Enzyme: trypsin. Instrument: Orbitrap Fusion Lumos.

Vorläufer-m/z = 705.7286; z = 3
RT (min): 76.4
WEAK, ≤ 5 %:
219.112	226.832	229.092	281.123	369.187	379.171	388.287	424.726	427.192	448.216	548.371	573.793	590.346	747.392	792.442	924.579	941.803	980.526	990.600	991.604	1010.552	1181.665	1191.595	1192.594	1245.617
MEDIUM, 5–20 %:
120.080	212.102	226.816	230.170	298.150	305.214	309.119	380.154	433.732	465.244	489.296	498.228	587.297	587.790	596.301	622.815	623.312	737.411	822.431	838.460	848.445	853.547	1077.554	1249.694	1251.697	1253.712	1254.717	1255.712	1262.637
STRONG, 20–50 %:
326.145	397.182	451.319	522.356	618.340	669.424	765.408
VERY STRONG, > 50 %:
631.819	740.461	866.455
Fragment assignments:
ion	m/z
b(5)	866.455
y(4)	740.461
y(2)	522.356
y(1)	451.319
y(3)	669.424
b(4)	765.408
internal-PNN	326.145
internal-PNNA	397.182
b(3)	618.340
b(5)-H2O	848.445
internal-PN	212.102
y(5)	853.547
F immonium	120.080
a(5)	838.460
whole tag	305.214
b(7)	1077.554
a(4)	737.411
b(9)	1262.637
b(2)	489.296
a(3)	590.346
b(8) isotope	1192.594
internal-AF	219.112
internal-TPNN	427.192
b(8)	1191.595
b(4)-H2O	747.392
y(6)	924.579
internal-NN	229.092
Proposed peptides:
1) [TMTpro]-PSEFTPNNAIAFAK[TMTpro] (near certain)
Mods: a TMTpro tag on the N-terminus and a TMTpro tag on K14; Chemical formula: C85[13C]14H153N19[15N]4O27; Precursor error: -0.8 ppm; Matched intensity: 67%; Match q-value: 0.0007; Precursor neutral mass: 2114.164 Da; Residues the ladder does not order: P1-S2, P6-N7